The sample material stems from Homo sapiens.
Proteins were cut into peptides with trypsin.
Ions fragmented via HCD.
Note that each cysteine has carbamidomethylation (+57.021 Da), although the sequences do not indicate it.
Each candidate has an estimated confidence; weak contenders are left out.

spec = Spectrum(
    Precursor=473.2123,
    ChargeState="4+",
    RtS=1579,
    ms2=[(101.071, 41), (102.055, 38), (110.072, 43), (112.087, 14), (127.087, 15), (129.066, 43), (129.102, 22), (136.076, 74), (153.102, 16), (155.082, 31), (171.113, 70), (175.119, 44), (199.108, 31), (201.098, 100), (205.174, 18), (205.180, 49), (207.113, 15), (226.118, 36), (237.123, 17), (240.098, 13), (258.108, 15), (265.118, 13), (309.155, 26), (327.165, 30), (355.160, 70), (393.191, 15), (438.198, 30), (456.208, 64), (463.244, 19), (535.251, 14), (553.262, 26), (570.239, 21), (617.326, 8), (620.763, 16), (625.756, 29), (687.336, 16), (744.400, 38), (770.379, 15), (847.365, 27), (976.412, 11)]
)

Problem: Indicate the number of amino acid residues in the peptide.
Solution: The peptide has 16 residues.

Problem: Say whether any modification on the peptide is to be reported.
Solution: The answer is no.

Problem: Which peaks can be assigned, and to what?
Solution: [(101.071, "int. GA-CO"), (102.055, "imm E"), (110.072, "imm H"), (112.087, "imm R-NH3"), (127.087, "int. PG-CO"), (129.066, "int. GA"), (129.102, "y1-H2O"), (136.076, "imm Y"), (155.082, "int. PG"), (171.113, "a2"), (199.108, "b2"), (226.118, "int. PGA"), (237.123, "int. TY-CO"), (240.098, "int. GAE-H2O"), (258.108, "int. GAE"), (265.118, "int. TY"), (309.155, "b4-H2O"), (327.165, "b4"), (355.160, "int. PGAE"), (438.198, "b5-H2O"), (456.208, "b5"), (463.244, "y3"), (535.251, "b6-H2O"), (553.262, "b6"), (570.239, "y8^2"), (620.763, "y9^2"), (687.336, "y5"), (847.365, "y6"), (976.412, "y7")]

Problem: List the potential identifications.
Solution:
* TPGAEPPTYECSHCRK: firm